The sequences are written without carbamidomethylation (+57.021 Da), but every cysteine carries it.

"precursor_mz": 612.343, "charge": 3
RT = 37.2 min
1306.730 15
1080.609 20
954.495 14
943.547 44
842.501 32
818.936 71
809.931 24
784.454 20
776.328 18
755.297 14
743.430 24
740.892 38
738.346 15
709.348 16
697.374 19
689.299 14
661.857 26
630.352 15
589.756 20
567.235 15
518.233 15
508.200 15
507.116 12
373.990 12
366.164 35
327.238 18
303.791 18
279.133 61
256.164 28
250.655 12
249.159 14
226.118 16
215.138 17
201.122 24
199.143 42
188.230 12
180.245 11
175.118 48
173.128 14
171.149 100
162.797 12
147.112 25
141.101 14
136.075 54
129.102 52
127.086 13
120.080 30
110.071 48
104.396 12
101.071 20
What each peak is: 171.149 [a2] | 818.936 [y16^2] | 175.118 [y1] | 110.071 [imm(H)] | 943.547 [y8] | 199.143 [b2] | 740.892 [y14^2] | 842.501 [y7] | 256.164 [b3] | 661.857 [y12^2] | 201.122 [int TV] | 743.430 [y6] | 809.931 [y16-18^2] | 101.071 [imm(Q)] | 1080.609 [y9] | 697.374 [y13^2] | 630.352 [y5] | 173.128 [int TV-28]
Peptide call: VVGVSAGGQHTVLLVQDR
Reliability: confident, 99%
Alternative assignments: none close
Modifications: none
Monoisotopic mass: 1834.0061 Da
Intensity explained: 50%
Bond coverage: 11 of 17
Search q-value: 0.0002
Protein match: Regulator of chromosome condensation-like (LOC116295275, A0A6P8HUH7)
Residues: 415-432
Observed mass: 1834.007 Da
Order not shown by the fragments: G7-Q9, L14-D17

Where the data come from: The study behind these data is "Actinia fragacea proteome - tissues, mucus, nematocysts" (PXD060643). The sample derives from Actinia fragacea. The sample: extract: SDT buffer protein extract, trypsin digest. The peptides come from proteins digested with trypsin. The mass spectrometer was Q Exactive HF.